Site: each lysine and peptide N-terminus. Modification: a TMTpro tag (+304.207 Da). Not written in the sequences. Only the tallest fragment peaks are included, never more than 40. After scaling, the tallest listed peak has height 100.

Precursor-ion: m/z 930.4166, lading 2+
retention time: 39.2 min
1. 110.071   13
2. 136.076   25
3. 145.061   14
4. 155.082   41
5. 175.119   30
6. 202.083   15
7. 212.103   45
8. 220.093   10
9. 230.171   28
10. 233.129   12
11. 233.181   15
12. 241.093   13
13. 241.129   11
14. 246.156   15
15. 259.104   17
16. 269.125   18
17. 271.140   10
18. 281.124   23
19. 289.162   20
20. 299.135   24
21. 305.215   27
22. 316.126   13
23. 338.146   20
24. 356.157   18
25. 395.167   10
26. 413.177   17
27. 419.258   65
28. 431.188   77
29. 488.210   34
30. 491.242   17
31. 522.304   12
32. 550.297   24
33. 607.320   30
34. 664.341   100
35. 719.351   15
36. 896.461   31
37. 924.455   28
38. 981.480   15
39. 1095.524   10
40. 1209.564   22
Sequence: NMGGPYGGGNYGPGGSGG (prob. 99%)
Mods: only the fixed ones | Calculated monoisotopic mass: 1858.8229 Da | Mass error: -2.3 ppm | Intensity explained: 74% | Bonds covered: 11 of 17 | Protein match: Heterogeneous nuclear ribonucleoproteins A2/B1 (HNRNPA2B1, P22626) | Protein positions: 326-343 | Protein's organism: Homo sapiens | Precursor neutral mass: 1858.819 Da | Cleavage: one end was not made by the enzyme | Order not shown by the fragments: P5-Y6, P13-G15, S16-G18
Marked peaks:
* 664.341 = b4
* 431.188 = y6
* 419.258 = b1
* 212.103 = int(GGP)
* 155.082 = int(GP)
* 488.210 = y7
* 896.461 = a6
* 607.320 = b3
* 924.455 = b6
* 305.215 = intact tag
* 136.076 = immonium Y
* 550.297 = b2
* 299.135 = int(PGGS)
* 1209.564 = b10
* 269.125 = int(GPGG)
* 356.157 = int(PGGSG)
* 413.177 = y6-H2O
* 259.104 = y4-H2O
* 981.480 = b7
* 202.083 = y3-H2O
* 145.061 = int(GS)
* 316.126 = y5-H2O
* 522.304 = a2
* 1095.524 = b9
* 220.093 = y3

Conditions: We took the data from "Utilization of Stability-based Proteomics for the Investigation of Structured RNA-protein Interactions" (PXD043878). The sample was obtained from Homo sapiens. Sample details: strain: LNCaP; material: nuclear lysate. The enzyme used for digestion was trypsin. Spectra were recorded on Orbitrap Exploris 480 using HCD fragmentation.